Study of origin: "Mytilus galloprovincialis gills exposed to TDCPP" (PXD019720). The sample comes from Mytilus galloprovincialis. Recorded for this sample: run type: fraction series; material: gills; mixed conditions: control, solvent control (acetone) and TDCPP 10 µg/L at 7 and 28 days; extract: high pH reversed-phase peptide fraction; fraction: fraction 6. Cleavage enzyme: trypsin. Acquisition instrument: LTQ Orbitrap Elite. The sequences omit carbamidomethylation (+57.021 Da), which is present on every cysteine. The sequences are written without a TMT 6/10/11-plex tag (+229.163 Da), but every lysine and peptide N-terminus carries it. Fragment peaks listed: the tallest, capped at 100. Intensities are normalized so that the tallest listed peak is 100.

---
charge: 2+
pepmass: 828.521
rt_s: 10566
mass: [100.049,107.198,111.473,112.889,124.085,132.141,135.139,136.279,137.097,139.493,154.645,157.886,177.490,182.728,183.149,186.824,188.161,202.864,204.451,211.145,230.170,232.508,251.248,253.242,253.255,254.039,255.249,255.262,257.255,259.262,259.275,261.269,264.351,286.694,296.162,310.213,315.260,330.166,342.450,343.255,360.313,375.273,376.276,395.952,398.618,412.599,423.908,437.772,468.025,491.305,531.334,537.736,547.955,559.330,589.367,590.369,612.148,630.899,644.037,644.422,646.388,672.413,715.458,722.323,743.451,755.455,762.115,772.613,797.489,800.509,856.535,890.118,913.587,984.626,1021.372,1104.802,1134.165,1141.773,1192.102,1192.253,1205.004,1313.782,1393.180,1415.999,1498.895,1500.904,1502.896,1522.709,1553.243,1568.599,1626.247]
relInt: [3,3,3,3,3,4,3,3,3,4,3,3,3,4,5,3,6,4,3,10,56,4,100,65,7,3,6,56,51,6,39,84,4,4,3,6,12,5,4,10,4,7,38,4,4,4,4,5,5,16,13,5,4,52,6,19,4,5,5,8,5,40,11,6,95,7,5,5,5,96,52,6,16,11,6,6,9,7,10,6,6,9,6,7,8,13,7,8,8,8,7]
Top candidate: LSEIALPIVDK, probability 99%
Intensity explained: 43% | Bond coverage: 8 of 10 | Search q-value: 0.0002 | Protein's organism: Mytilus galloprovincialis | Precursor neutral mass: 1655.027 Da
Peak identities:
| m/z | ion |
|---|---|
| 800.509 | y5 |
| 743.451 | b5 |
| 230.170 | tag ion |
| 559.330 | b3 |
| 856.535 | b6 |
| 672.413 | b4 |
| 376.276 | y1 |
| 590.369 | y3 |
| 913.587 | y6 |
| 491.305 | y2 |
| 531.334 | a3 |
| 315.260 | a1 |
| 715.458 | a5 |
| 984.626 | y7 |
| 343.255 | b1 |
| 1313.782 | y10 |
| 644.422 | a4 |
| 310.213 | int(PIV) |
| 330.166 | int(SEI) |